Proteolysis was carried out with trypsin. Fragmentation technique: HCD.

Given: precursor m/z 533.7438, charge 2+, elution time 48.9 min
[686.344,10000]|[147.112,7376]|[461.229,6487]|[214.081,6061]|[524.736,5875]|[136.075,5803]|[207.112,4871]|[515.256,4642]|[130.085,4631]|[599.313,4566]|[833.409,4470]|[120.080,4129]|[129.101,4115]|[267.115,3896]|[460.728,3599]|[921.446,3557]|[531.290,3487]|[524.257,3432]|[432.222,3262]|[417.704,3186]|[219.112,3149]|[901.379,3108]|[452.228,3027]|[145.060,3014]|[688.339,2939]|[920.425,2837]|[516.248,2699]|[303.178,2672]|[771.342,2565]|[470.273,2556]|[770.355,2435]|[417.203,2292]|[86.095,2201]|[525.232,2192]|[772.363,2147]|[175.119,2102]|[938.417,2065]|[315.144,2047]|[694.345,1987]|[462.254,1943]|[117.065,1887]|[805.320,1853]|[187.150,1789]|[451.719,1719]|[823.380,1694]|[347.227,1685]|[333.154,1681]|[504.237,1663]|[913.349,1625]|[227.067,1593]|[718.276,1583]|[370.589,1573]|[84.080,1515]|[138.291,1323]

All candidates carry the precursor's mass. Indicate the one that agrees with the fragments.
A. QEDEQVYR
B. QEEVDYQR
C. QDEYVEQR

Answer: C (QDEYVEQR). Matched ions (b and y): 3 for A, 3 for B and 7 for C.

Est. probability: 99%
Annotated peaks: {"y1": 175.119, "y2": 303.178, "y3": 432.222, "y4": 531.290, "y5": 694.345, "y6": 823.380, "y7": 938.417, "y7-H2O": 920.425, "b2-NH3": 227.067, "precursor-H2O^2+": 524.736, "precursor-NH3^2+": 525.232, "immonium Y": 136.075}